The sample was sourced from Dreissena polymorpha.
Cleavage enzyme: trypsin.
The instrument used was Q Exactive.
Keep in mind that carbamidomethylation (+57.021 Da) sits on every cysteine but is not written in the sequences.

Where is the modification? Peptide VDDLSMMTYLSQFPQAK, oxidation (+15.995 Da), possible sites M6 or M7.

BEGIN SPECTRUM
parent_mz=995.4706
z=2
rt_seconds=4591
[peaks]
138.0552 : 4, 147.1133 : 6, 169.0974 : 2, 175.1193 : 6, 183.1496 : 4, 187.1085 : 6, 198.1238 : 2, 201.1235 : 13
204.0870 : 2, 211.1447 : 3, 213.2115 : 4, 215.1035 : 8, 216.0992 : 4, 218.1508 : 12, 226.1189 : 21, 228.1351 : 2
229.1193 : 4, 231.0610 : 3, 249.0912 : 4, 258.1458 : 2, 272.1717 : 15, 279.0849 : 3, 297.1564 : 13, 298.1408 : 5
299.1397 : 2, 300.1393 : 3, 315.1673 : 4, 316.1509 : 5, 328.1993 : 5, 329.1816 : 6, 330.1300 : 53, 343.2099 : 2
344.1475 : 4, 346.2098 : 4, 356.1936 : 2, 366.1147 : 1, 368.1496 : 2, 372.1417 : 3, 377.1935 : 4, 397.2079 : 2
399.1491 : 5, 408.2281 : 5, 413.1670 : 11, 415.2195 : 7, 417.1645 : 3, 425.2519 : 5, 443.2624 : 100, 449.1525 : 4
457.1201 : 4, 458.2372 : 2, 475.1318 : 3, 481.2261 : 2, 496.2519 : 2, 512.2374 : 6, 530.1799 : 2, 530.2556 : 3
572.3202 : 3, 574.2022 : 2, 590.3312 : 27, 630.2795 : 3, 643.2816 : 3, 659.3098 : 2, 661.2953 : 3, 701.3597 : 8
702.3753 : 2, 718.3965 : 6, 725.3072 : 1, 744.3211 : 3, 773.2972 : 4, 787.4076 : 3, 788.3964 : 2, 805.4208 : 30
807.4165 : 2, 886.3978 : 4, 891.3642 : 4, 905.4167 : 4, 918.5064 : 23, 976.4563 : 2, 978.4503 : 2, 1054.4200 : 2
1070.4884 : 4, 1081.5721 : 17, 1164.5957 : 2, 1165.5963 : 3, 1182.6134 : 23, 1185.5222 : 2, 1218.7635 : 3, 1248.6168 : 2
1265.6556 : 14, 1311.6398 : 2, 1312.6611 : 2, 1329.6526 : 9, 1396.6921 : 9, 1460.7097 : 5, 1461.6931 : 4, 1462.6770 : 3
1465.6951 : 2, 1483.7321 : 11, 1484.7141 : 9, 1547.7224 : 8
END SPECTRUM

Modified at M7: VDDLSMM(ox)TYLSQFPQAK. When tested against b6 at 661.2953 and y11 at 1329.6526, the placement at M7 holds and the placement at M6 does not.

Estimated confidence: firm
Peak identities:
  147.1133 y1 +K
  218.1508 y2 +A
  346.2098 y3 +Q
  443.2624 y4 +P
  590.3312 y5 +F
  718.3965 y6 +Q
  805.4208 y7 +S
  918.5064 y8 +L
  1081.5721 y9 +Y
  1182.6134 y10 +T
  1329.6526 y11 +M(ox)
  1460.7097 y12 +M
  1547.7224 y13 +S
  215.1035 b2 +VD
  330.1300 b3 +D
  661.2953 b6 +LSM
  1185.5222 b10
  201.1235 y2-NH3
  328.1993 y3-H2O
  329.1816 y3-NH3
  425.2519 y4-H2O
  701.3597 y6-NH3
  787.4076 y7-H2O
  788.3964 y7-NH3
  1164.5957 y10-H2O
  1165.5963 y10-NH3
  1265.6556 y11-CH4SO
  1311.6398 y11-H2O
  1396.6921 y12-CH4SO
  1483.7321 y13-CH4SO
  512.2374 b5-H2O
  643.2816 b6-H2O
  744.3211 b7-CH4SO
  891.3642 b8-H2O
  1054.4200 b9-H2O
  187.1085 a2
  198.1238 internal PQ-CO
  216.0992 internal SQ
  226.1189 internal PQ
  229.1193 internal DL
  231.0610 internal DD
  249.0912 internal M(ox)T
  279.0849 internal MM(ox)
  297.1564 internal PQA
  298.1408 internal DLS-H2O
  316.1509 internal DLS
  344.1475 internal DDL
  366.1147 internal SMM(ox)